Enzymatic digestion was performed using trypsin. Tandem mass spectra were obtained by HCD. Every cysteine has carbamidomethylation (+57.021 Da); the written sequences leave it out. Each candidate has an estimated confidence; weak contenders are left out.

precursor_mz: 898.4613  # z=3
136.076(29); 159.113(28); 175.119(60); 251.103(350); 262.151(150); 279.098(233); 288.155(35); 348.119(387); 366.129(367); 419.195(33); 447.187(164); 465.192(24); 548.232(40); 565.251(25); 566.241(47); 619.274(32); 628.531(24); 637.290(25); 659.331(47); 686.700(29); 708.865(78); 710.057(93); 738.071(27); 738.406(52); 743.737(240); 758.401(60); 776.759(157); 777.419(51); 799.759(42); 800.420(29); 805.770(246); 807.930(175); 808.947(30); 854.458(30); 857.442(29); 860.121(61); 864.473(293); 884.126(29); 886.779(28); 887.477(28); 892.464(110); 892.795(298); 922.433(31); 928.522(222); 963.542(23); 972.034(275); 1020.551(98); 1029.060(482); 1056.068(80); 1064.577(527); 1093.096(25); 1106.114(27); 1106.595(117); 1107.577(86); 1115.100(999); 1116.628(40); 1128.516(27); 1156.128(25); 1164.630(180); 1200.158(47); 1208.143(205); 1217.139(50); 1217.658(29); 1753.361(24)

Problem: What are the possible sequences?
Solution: DYSVTANSKIVVVTAGVRQQEGESR
Probability correct: 0.99

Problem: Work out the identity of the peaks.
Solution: 1115.100 = y21^2, 1064.577 = y20^2, 1029.060 = y19^2, 348.119 = b3-18, 366.129 = b3, 251.103 = a2, 892.795 = precursor-17^3, 864.473 = y16^2, 972.034 = y18^2, 805.770 = y23^3, 279.098 = b2, 928.522 = y17^2, 1208.143 = y23^2, 1164.630 = y22^2, 807.930 = y15^2, 447.187 = b4-18, 776.759 = y22^3, 262.151 = y2, 1106.595 = y21-17^2, 892.464 = precursor-18^3, 1020.551 = y19-17^2, 1056.068 = y20-17^2, 708.865 = y13^2, 860.121 = y24^3, 175.119 = y1, 758.401 = y14^2, 566.241 = b5, 659.331 = y12^2, 548.232 = b5-18, 288.155 = SVT internal, 619.274 = b6-18, 136.076 = immonium Y, 637.290 = b6, 1156.128 = y22-17^2, 465.192 = b4